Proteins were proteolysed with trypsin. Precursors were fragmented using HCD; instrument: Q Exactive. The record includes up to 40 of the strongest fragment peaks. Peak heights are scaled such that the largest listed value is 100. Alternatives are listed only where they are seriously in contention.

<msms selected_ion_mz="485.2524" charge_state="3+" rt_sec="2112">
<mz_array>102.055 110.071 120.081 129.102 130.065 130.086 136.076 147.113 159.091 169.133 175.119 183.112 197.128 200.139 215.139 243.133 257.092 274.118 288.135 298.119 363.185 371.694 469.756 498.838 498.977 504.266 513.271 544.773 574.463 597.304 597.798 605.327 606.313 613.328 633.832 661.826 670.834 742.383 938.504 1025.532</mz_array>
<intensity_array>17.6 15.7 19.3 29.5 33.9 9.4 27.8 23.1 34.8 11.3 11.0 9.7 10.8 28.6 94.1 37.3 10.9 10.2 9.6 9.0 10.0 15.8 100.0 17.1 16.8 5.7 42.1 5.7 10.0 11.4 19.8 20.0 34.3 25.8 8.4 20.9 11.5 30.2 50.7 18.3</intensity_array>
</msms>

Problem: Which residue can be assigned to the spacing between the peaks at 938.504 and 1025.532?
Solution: Subtraction gives 87.028, which matches the residue mass of serine (S) (87.032).

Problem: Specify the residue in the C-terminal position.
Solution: That is lysine (K).

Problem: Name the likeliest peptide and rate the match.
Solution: LEWSPVHK[GG]SEK
Confidence: firm
Lower-ranked matches: none found

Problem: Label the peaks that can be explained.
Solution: 102.055 is immonium E, 110.071 is immonium H, 129.102 is y1-H2O, 130.086 is y1-NH3, 147.113 is y1, 159.091 is immonium W, 169.133 is internal-PV-CO, 197.128 is internal-PV, 215.139 is a2, 243.133 is b2, 274.118 is internal-WS, 363.185 is y3, 371.694 is y5^2, 469.756 is y7^2, 504.266 is y8-H2O^2, 513.271 is y8^2, 597.304 is y9-H2O^2, 597.798 is y9-NH3^2, 605.327 is y4, 606.313 is y9^2, 661.826 is y10-H2O^2, 670.834 is y10^2, 742.383 is y5, 938.504 is y7, 1025.532 is y8

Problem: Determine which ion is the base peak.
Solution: m/z 469.756: y7^2, the last 7 residues (PVHKSEK), charge 2+.

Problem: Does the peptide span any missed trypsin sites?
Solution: The peptide contains none.

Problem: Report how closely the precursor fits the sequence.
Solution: Taking 485.2527 as the calculated m/z, the error equals -0.5 ppm.

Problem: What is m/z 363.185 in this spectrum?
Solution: m/z 363.185 corresponds to y3, i.e. the last 3 residues (SEK), charge 1+.